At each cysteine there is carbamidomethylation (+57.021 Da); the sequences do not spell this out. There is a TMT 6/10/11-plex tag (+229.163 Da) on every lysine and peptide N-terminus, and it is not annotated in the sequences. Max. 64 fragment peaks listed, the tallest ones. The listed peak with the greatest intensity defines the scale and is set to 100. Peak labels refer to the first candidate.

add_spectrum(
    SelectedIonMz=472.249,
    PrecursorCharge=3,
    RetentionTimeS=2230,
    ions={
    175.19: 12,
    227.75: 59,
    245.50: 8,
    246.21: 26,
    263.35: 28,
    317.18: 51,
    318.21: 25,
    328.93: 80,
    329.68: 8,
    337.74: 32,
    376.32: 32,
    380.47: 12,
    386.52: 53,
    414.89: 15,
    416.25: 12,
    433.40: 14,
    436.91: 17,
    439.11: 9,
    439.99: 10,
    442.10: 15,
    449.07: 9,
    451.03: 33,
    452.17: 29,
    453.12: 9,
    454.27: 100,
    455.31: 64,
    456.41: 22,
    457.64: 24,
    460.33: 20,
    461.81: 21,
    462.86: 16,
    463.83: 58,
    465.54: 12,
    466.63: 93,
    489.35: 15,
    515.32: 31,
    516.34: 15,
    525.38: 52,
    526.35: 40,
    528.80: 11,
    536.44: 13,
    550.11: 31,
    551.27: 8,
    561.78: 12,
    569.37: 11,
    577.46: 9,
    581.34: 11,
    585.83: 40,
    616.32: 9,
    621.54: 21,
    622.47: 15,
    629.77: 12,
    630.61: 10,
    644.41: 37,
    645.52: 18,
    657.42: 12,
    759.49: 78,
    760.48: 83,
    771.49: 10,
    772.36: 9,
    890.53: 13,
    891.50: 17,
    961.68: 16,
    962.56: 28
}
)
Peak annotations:
175.19,y1
246.21,y2
317.18,y3
454.27,y4
227.75,y4++
525.38,y5
263.35,y5++
328.93,y6++
771.49,y7
386.52,y7++
451.03,y8++
416.25,b2
515.32,b3
644.41,b4
759.49,b5
380.47,b5++
890.53,b6
550.11,b8++
436.91,b6-H2O++
466.63,precursor-H2O+++
645.52,b4 13C
Assignment: VSVEDMAHAAR [confident, 99%]
PTMs: only the fixed ones
Calculated monoisotopic mass: 1413.7237 Da
Matched intensity: 49%
Cleavages seen: 9 of 10
Protein: Up-regulator of cell proliferation (URGCP, Q8TCY9)
Protein's organism: Homo sapiens
Residues whose order the peaks leave open: V1-S2

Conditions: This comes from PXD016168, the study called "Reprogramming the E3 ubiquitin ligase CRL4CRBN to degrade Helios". The origin of the sample is Homo sapiens. Recorded for this sample: run type: fraction series; strain: Jurkat; material: cells; health: T-cell acute lymphoblastic leukemia cell line; time: 4 hours; tmt channels: vehicle (DMSO) x3, ALV1 1 µM, ALV2 1 µM; fraction: 11. Peptides were generated by digestion with trypsin. Data were collected with CID fragmentation on Orbitrap Fusion Lumos. The fragment scans are low resolution (about ±0.5 m/z).